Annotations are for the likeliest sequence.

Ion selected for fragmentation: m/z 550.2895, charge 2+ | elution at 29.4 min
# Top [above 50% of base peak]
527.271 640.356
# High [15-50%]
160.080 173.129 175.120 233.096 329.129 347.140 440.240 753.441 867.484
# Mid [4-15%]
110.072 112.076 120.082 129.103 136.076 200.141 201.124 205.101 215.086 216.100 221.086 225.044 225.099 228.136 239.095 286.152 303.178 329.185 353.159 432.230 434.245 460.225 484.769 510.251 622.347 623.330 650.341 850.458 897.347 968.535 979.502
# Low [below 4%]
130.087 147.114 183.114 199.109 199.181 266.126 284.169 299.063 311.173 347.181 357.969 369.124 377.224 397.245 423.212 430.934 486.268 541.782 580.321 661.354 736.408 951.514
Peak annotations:
* 175.12 = y1 +R
* 303.18 = y2 +Q
* 440.24 = y3 +H
* 527.27 = y4 +S
* 640.36 = y5 +L
* 753.44 = y6 +L
* 377.22 = y6++
* 867.48 = y7 +N
* 434.25 = y7++
* 968.54 = y8 +T
* 484.77 = y8++
* 233.10 = b2 +MT
* 347.14 = b3 +N
* 460.23 = b4 +L
* 286.15 = y2-NH3
* 423.21 = y3-NH3
* 622.35 = y5-H2O
* 623.33 = y5-NH3
* 736.41 = y6-NH3
* 850.46 = y7-NH3
* 951.51 = y8-NH3
* 215.09 = b2-H2O
* 329.13 = b3-H2O
* 205.10 = a2
* 432.23 = a4
* 541.78 = p-NH3++
* 173.13 = internal LS-CO
* 183.11 = internal LS-H2O
* 200.14 = internal NL-CO
* 201.12 = internal LS
* 216.10 = internal TN
* 225.10 = internal SH
* 228.14 = internal NL
* 266.13 = internal HQ
* 311.17 = internal TNL-H2O
* 329.19 = internal TNL
* 353.16 = internal SHQ
* 110.07 = H immonium
Best match: MTNLLSHQR
Assignment confidence: almost certain
Alternatives: nothing close
Mods: none; Monoisotopic mass: 1098.5604 Da; Cleavages seen: 8 of 8; Organism: Homo sapiens; Neutral mass: 1098.564 Da

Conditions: The sample analysed here came from Homo sapiens. The digesting enzyme was trypsin. Ions fragmented via HCD.